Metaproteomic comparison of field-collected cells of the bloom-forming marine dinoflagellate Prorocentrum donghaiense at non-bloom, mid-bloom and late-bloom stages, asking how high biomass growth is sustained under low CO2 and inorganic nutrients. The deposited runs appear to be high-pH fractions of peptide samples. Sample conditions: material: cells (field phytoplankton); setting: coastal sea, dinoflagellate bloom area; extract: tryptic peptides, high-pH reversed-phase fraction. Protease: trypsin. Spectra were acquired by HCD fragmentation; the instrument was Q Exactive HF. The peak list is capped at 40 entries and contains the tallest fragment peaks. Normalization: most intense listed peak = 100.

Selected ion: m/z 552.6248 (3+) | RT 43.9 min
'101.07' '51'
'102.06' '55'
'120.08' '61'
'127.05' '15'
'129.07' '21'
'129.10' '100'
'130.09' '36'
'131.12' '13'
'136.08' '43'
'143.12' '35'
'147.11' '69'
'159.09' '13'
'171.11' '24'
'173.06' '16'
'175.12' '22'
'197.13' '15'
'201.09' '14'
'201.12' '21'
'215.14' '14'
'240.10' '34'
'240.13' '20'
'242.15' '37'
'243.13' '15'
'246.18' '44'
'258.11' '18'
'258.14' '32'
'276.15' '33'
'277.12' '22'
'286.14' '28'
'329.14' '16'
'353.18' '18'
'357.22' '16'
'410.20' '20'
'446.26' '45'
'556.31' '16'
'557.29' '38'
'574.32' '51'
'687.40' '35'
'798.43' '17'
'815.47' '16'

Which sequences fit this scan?
1) GDLQQGLEQIQAEVK (99%)

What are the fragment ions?
  147.11 y(1)
  246.18 y(2)
  446.26 y(4)
  574.32 y(5)
  687.40 y(6)
  815.47 y(7)
  173.06 b(2)
  286.14 b(3)
  129.10 y(1)-H2O
  130.09 y(1)-NH3
  357.22 y(3)-H2O
  556.31 y(5)-H2O
  557.29 y(5)-NH3
  798.43 y(7)-NH3
  258.14 a(3)
  329.14 int(QAE)
  101.07 Imm-Q
  102.06 Imm-E

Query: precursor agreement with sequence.
We calculate m/z 552.6248, so the error is 0.0 ppm.

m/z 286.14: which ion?
It is b(3) at m/z 286.14: the first 3 residues (GDL), charge 1+.

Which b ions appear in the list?
b2 and b3.